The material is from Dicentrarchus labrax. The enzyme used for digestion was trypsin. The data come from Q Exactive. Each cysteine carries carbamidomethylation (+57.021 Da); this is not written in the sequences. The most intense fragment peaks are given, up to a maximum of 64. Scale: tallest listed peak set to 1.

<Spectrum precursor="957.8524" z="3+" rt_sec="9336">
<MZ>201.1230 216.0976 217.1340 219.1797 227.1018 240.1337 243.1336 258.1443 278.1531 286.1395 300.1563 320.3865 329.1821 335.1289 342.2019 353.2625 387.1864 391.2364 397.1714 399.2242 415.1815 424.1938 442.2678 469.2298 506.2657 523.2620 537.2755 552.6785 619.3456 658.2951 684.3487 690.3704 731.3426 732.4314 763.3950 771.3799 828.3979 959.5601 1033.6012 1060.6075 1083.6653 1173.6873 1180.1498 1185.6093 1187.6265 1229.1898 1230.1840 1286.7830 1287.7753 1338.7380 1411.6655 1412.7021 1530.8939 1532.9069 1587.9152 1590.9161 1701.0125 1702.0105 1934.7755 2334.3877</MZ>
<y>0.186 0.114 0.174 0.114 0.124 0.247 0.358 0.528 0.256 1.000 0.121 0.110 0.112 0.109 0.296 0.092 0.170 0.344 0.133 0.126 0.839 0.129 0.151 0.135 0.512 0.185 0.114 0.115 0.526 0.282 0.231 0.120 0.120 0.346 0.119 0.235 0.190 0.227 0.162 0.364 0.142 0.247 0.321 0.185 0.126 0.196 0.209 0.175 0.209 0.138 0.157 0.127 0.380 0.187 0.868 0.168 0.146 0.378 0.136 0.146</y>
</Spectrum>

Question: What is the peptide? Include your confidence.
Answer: DGLEVSFATNHLGPFLLTNLLLDLMK
Estimated confidence: very strong
Next best: none

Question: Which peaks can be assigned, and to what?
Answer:
ion	m/z
y2	278.1531
y3	391.2364
y4	506.2657
y5	619.3456
y6	732.4314
y8	959.5601
y9	1060.6075
y10	1173.6873
y11	1286.7830
y13	1530.8939
y14	1587.9152
y15	1701.0125
y22^2+	1229.1898
b3	286.1395
b4	415.1815
b4-H2O	397.1714
a3	258.1443
a4	387.1864
int(TN)	216.0976
int(LE)	243.1336
int(GLE)	300.1563
int(LTN)	329.1821
int(LEV)	342.2019
int(GLEV)	399.2242
int(ATNH)	424.1938
int(LLTN)	442.2678
y11 M+1	1287.7753

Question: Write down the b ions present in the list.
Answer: b3 and b4.